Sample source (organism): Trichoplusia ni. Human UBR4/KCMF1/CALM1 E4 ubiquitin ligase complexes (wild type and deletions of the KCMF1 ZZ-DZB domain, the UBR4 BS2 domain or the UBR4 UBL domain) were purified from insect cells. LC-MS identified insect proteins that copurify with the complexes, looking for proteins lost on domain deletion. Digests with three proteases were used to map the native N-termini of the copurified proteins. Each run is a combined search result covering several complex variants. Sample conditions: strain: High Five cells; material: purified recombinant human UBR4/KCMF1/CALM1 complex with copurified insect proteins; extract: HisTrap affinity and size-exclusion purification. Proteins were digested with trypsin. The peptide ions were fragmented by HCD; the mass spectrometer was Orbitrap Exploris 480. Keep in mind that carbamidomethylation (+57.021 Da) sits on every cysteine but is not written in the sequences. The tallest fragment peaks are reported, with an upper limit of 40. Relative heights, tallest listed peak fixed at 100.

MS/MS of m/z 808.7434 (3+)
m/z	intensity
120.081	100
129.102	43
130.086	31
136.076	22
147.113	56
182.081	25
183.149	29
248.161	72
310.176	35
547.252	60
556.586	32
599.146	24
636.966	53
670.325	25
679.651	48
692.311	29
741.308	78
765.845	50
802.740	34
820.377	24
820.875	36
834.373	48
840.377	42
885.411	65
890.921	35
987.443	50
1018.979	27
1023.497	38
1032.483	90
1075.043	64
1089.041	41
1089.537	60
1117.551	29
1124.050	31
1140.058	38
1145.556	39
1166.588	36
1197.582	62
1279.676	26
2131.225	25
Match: NRENLEEFLLSCDRVTSLTK, 0.90
Mods: only the fixed ones; Chemical formula: C102H170N30O36S; Monoisotopic mass: 2423.2115 Da; Precursor mass error: -1.3 ppm; Share of listed intensity explained: 42%; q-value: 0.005; From protein: Pre-mRNA-processing factor 40 homolog A isoform X1 (LOC113497376, A0A7E5VX70); Residues the ladder does not order: N1-E7, S11-L18
Peak labels: {"Imm-F": 120.08, "y1-18": 129.10, "y1-17": 130.09, "y1": 147.11, "y2": 248.16, "prec-18(3+)": 802.74, "b7": 885.41, "b17-18(2+)": 1023.50, "b8": 1032.48, "b18(2+)": 1089.04, "b18(2+)+i": 1089.54, "b9": 1145.56, "y10": 1166.59, "y11": 1279.68}